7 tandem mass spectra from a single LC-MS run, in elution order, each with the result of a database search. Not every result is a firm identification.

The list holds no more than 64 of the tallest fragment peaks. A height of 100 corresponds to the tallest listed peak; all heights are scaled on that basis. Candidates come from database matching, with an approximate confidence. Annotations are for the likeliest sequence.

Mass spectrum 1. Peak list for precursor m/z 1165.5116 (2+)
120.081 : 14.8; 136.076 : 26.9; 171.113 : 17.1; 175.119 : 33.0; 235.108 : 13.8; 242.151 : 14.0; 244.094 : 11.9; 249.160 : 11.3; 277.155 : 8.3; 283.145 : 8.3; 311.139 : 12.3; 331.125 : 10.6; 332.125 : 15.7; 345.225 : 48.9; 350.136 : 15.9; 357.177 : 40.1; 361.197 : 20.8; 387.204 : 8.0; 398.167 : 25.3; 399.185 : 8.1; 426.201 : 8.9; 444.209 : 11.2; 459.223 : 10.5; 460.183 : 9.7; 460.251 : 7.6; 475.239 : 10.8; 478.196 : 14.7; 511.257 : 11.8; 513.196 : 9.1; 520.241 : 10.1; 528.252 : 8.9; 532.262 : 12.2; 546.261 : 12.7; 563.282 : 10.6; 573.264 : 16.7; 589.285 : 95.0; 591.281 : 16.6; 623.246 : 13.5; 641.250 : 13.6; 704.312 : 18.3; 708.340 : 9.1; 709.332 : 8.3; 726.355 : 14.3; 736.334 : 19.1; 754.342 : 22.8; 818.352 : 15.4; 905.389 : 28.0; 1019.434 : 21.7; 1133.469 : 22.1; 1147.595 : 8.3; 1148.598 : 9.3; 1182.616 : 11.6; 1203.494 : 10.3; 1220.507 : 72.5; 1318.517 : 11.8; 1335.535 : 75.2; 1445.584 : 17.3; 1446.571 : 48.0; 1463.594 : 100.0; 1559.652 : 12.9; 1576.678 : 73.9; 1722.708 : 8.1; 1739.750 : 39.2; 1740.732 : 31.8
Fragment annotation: y13 at 1463.594, y5 at 589.285, y12 at 1335.535, y14 at 1576.678, y11 at 1220.507, y13-NH3 at 1446.571, b4 at 357.177, y15 at 1739.750, y1 at 175.119, y8 at 905.389, Y immonium at 136.076, b7 at 754.342, y10 at 1133.469, y9 at 1019.434, y2 at 361.197, b7-H2O at 736.334, y6 at 704.312, y13-H2O at 1445.584, b2 at 171.113, b6-H2O at 573.264, b6 at 591.281, internal DSF at 350.136, internal DSF-H2O at 332.125, y7 at 818.352, F immonium at 120.081, b3 at 242.151, internal SF at 235.108, y14-NH3 at 1559.652, internal FY at 311.139, y4 at 532.262, internal QD at 244.094, internal SFYI at 511.257, y12-NH3 at 1318.517, internal YI-CO at 249.160, b5 at 444.209, y3 at 475.239, internal QDS at 331.125, a6 at 563.282, internal YIQD at 520.241, internal DSFY at 513.196, b5-H2O at 426.201, internal FY-CO at 283.145, internal YI at 277.155, y15-NH3 at 1722.708
ID: LGADSFYIQDSNNSNN(deam)GGNWR
Assignment confidence: 99%
Other possibilities: none
Backbone bonds with an ion: 19 of 20

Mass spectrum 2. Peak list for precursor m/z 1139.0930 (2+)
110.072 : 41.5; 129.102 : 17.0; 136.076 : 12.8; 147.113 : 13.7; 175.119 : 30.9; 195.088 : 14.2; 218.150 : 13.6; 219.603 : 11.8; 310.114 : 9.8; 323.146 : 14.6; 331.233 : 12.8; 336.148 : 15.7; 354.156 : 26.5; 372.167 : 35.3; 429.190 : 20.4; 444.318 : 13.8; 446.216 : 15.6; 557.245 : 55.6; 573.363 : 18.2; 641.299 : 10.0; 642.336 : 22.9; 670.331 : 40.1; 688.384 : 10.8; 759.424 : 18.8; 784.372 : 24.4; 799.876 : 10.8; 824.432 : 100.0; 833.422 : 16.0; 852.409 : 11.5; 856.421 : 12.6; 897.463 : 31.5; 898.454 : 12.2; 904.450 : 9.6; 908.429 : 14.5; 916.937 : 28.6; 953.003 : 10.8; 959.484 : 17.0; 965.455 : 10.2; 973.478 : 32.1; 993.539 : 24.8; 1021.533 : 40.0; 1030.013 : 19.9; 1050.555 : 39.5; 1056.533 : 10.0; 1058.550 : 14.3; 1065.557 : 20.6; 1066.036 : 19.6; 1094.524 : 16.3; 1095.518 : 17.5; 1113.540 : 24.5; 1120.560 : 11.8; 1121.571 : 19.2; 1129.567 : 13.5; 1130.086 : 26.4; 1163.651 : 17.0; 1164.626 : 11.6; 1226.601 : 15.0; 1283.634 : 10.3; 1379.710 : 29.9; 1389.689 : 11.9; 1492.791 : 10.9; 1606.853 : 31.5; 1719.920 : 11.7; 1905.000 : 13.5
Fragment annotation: b5 at 557.245, H immonium at 110.072, b6 at 670.331, y19^2 at 1021.533, y10 at 1050.555, b3 at 372.167, b18^2 at 973.478, y15 at 1606.853, b8 at 897.463, y13 at 1379.710, b17^2 at 916.937, b3-H2O at 354.156, p-NH3^2 at 1130.086, y9 at 993.539, b10 at 1113.540, b7 at 784.372, a6 at 642.336, b4 at 429.190, b19^2 at 1030.013, y7 at 759.424, y5 at 573.363, b10-H2O at 1095.518, y11 at 1163.651, y1-H2O at 129.102, b11 at 1226.601, internal HGQ at 323.146, b17-NH3^2 at 908.429, internal HG at 195.088, y4 at 444.318, y1 at 147.113, y2 at 218.150, y18 at 1905.000, p-H2O^2 at 1129.567, y3 at 331.233, y16 at 1719.920, b16^2 at 852.409, y14 at 1492.791, y6 at 688.384, y18^2 at 953.003, b12 at 1283.634, b20-H2O^2 at 1056.533
ID: FSHGQINLSELGPHADELLAK at M+1
Assignment confidence: 99%
Other possibilities: none
Backbone bonds with an ion: 17 of 20

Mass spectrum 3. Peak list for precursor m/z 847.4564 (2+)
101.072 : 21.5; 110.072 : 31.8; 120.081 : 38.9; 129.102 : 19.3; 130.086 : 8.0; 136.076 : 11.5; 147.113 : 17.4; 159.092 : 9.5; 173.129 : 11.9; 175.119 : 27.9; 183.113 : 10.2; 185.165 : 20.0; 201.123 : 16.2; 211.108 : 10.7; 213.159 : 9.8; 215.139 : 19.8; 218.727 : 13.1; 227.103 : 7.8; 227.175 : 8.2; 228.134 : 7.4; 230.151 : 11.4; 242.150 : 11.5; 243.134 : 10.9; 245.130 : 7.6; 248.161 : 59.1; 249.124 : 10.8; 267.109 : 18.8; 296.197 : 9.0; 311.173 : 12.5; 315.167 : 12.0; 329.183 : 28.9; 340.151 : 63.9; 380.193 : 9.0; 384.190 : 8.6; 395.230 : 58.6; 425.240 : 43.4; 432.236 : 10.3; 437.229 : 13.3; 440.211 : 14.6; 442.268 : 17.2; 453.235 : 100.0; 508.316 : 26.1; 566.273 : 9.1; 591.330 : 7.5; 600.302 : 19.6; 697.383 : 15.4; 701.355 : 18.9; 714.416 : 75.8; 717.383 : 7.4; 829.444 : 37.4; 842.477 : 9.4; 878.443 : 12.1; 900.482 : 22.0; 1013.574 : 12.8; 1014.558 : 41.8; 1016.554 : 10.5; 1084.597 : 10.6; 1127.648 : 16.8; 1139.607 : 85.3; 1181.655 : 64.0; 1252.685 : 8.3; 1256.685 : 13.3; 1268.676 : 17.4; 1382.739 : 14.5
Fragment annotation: y9 at 1014.558, H immonium at 110.072, y1 at 175.119, y8-NH3 at 900.482, y10 at 1127.648, y12^2 at 697.383, b3 at 437.229, y11 at 1256.685, W immonium at 159.092, b4 at 566.273
ID: WLHELPNTSVDILR at M+1
Assignment confidence: 75%
Other possibilities: none

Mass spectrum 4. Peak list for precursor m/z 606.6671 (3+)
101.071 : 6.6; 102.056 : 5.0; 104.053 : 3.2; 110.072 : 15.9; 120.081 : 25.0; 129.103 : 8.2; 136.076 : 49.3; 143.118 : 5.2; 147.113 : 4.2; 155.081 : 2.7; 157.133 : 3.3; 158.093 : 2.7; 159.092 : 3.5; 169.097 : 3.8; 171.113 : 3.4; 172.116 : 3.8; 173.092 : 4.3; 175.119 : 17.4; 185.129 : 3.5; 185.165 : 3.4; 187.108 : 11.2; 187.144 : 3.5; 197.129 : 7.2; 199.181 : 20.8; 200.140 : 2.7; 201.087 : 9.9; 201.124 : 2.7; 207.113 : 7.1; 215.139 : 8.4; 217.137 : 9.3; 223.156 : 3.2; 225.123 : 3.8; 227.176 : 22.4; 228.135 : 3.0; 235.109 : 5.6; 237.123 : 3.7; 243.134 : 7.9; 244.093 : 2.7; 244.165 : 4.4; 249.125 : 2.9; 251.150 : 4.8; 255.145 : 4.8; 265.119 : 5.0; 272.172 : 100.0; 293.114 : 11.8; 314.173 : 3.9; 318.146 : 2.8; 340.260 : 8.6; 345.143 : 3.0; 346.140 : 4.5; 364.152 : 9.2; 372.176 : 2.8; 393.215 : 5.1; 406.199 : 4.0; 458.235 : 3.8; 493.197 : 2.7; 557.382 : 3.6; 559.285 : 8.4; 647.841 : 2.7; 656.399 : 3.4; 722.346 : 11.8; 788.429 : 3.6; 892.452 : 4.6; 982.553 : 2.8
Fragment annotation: y2 at 272.172, Y immonium at 136.076, b2 at 227.176, a2 at 199.181, y1 at 175.119, y6 at 722.346, b3 at 340.260, y5 at 559.285, internal LT at 215.139, internal LT-H2O at 197.129, Q immonium at 101.071, internal GL-CO at 143.118, internal YT at 265.119, y2-NH3 at 255.145, y8 at 892.452, internal TA at 173.092, y4 at 458.235, internal YT-CO at 237.123, internal LT-CO at 187.144, internal GL at 171.113, internal TDQ at 345.143, b9 at 982.553, internal DQ at 244.093, internal TA-H2O at 155.081, y1-NH3 at 158.093
ID: LLLLTDQQGLYTADPR at M+1
Assignment confidence: 99%
Other possibilities: none
Backbone bonds with an ion: 9 of 15

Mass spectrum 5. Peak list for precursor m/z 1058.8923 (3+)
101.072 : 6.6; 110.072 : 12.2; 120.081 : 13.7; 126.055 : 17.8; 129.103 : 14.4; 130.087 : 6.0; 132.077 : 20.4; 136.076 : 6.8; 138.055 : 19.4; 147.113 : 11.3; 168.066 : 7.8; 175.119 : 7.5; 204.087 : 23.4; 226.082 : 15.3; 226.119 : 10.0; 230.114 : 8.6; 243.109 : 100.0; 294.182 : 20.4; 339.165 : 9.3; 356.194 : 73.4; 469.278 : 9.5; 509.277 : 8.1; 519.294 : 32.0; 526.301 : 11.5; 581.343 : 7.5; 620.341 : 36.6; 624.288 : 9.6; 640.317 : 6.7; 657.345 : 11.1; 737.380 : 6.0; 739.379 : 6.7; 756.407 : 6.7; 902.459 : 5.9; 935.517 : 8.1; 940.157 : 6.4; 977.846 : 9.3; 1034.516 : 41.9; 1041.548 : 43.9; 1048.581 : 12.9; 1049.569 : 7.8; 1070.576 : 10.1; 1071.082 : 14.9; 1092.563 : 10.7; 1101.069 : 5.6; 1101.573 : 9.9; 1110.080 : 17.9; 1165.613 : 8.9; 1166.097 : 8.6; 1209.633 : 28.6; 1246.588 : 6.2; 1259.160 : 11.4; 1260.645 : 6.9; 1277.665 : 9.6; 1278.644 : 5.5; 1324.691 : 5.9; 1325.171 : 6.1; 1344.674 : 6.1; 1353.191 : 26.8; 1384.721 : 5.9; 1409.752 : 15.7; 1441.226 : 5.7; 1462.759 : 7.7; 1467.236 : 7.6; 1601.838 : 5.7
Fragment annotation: b2 at 243.109, b3 at 356.194, y19^2 at 1041.548, y9 at 1034.516, y5 at 620.341, y4 at 519.294, y22^2 at 1209.633, y25^2 at 1353.191, y2 at 294.182, y20^2 at 1110.080, b2-NH3 at 226.082, b20^2 isotope at 1071.082, y1-H2O at 129.103, F immonium at 120.081, H immonium at 110.072, b5 at 526.301, y23^2 at 1259.160, y1 at 147.113, b6 at 657.345, b10 at 1092.563, b20^2 at 1070.576, internal PQ at 226.119, y20-NH3^2 at 1101.573, b24^2 at 1277.665, b4 at 469.278, b3-NH3 at 339.165, b5-NH3 at 509.277, y17^2 at 935.517, b7 at 756.407, b7-NH3 at 739.379, b6-NH3 at 640.317, Q immonium at 101.072, y26^3 at 940.157, y11 at 1246.588, y25-NH3^2 at 1344.674, y1-NH3 at 130.087, y24^2 at 1324.691, y20-H2O^2 at 1101.069
ID: NQLLGMVAQHPDVLVGVRPN(deam)GLEDTPQFK at M+1
Assignment confidence: 90%
Other possibilities: none
Backbone bonds with an ion: 15 of 28

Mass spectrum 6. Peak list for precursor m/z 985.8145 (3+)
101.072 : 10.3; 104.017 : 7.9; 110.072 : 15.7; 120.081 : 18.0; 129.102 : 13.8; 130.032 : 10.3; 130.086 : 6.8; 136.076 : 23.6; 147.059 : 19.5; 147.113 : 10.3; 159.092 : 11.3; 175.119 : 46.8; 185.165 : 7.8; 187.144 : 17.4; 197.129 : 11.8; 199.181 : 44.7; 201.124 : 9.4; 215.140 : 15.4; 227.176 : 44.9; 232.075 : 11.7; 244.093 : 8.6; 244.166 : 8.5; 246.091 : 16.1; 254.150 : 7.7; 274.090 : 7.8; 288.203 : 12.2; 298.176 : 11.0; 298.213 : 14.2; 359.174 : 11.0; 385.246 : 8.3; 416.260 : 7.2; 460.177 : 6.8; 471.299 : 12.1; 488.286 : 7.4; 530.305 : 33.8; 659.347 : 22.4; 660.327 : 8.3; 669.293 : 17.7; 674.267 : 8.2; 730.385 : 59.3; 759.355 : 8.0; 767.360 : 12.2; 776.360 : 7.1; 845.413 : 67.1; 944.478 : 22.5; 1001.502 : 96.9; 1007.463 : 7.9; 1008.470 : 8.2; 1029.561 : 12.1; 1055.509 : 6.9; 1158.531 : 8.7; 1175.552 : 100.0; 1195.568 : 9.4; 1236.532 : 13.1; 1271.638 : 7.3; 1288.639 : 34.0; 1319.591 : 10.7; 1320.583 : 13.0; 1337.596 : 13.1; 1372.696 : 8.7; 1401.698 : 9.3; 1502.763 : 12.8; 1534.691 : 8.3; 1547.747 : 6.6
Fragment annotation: y10 at 1175.552, y9 at 1001.502, y7 at 845.413, y6 at 730.385, y1 at 175.119, b2 at 227.176, a2 at 199.181, y11 at 1288.639, y4 at 530.305, Y immonium at 136.076, y8 at 944.478, y5 at 659.347, internal TI-CO at 187.144, internal TI at 215.140, b3 at 298.213, b12 at 1337.596, b11 at 1236.532, b12-H2O isotope at 1320.583, y13 at 1502.763, y2 at 288.203, internal TI-H2O at 197.129, internal C(pam)G at 232.075, b12-H2O at 1319.591, Q immonium at 101.072, y10-NH3 at 1158.531, internal EN at 244.093, b14-NH3 at 1534.691, b4 at 385.246, b9 isotope at 1008.470, b9 at 1007.463, y3 at 416.260
ID: IIASYSENENDTITLLC(pam)GVDAENQIR at M+3
Assignment confidence: 98%
Other possibilities: none
Backbone bonds with an ion: 18 of 25

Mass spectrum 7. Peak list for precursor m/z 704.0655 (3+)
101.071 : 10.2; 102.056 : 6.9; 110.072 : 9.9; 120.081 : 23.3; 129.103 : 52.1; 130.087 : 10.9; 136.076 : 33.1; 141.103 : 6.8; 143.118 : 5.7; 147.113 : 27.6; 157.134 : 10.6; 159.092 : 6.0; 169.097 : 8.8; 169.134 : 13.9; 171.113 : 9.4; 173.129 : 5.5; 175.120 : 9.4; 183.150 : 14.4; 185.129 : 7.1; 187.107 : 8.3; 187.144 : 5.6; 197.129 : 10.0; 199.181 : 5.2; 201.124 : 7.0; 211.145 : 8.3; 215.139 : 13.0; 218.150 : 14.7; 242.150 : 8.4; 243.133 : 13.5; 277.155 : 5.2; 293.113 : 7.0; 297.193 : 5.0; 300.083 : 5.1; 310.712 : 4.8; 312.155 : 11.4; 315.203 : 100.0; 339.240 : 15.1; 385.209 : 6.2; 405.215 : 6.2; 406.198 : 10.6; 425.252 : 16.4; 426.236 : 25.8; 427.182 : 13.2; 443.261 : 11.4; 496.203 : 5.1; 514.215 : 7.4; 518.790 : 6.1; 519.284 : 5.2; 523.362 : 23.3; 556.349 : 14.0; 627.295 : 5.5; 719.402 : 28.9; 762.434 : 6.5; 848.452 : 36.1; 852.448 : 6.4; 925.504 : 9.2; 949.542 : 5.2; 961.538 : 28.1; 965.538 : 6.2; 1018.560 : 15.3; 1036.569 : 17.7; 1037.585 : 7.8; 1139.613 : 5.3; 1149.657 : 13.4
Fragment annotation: y3 at 315.203, y1-H2O at 129.103, y7 at 848.452, Y immonium at 136.076, y8 at 961.538, y1 at 147.113, y4-NH3 at 426.236, b5 at 523.362, b10 at 1036.569, y4-H2O at 425.252, b10-H2O at 1018.560, internal LKP at 339.240, y2 at 218.150, internal PI-CO at 183.150, y5 at 556.349, internal LE at 243.133, b11 at 1149.657, internal PVDD at 427.182, internal LE-CO at 215.139, y4 at 443.261, internal PVD at 312.155, y1-NH3 at 130.087, internal LEY at 406.198, a2 at 157.134, Q immonium at 101.071, b4-NH3^2 at 197.129, internal PA at 169.097, internal LQ at 242.150, internal PI at 211.145, internal PVDDS at 514.215, b2 at 185.129, y2-NH3 at 201.124, internal EY at 293.113, E immonium at 102.056, internal PA-CO at 141.103, internal YLQ at 405.215, b10^2 at 518.790, internal PVDDSL at 627.295, b9 at 949.542, internal YL at 277.155, internal LLEY at 519.284, y3-H2O at 297.193, b6^2 at 310.712
ID: ALKPIPVDDSLLEYLQPAK
Assignment confidence: 99%
Other possibilities: none
Backbone bonds with an ion: 12 of 18

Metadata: Digestion enzyme: trypsin. Acquisition was done on Q Exactive.